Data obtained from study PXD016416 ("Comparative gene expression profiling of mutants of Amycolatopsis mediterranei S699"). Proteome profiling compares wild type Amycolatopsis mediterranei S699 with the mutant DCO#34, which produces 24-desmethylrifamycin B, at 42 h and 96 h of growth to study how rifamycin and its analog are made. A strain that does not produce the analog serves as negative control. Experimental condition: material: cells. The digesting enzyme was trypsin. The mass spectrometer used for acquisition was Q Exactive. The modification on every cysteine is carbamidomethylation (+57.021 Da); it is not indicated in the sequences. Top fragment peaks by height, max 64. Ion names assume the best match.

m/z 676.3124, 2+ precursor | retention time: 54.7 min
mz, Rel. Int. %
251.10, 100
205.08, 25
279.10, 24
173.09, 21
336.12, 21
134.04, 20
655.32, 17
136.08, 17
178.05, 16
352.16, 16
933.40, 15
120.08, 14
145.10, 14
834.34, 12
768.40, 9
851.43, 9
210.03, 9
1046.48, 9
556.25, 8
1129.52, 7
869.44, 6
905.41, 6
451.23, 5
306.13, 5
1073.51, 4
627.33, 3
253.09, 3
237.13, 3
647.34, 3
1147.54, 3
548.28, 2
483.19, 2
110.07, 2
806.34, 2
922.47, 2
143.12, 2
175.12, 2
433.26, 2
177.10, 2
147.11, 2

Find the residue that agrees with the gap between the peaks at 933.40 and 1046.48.
That is a gap of 113.08, so it matches leucine or isoleucine (L/I) (residue mass 113.08).

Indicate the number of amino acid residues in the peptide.
12 amino acid residues.

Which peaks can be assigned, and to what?
110.07 -> immonium H, 120.08 -> immonium F, 134.04 -> y1, 136.08 -> immonium Y, 145.10 -> TA-CO internal, 173.09 -> TA internal, 205.08 -> y2, 237.13 -> HV internal, 251.10 -> a2, 253.09 -> DH internal, 279.10 -> b2, 306.13 -> y3, 336.12 -> b3, 352.16 -> VDH internal, 451.23 -> VDHV internal, 483.19 -> b4, 806.34 -> a7, 834.34 -> b7, 851.43 -> y8-H2O, 869.44 -> y8, 905.41 -> a8, 933.40 -> b8, 1046.48 -> b9, 1073.51 -> y10, 1129.52 -> b10-H2O, 1147.54 -> b10

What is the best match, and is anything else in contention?
DYGFVDHVLTAD
Match probability: 0.99

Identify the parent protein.
ATP-dependent Clp protease proteolytic subunit (clpP, A0A9R0UC01), residues 183 to 194.

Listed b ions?
b2, b3, b4, b7, b8, b9 and b10.

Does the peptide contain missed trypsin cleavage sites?
No, none.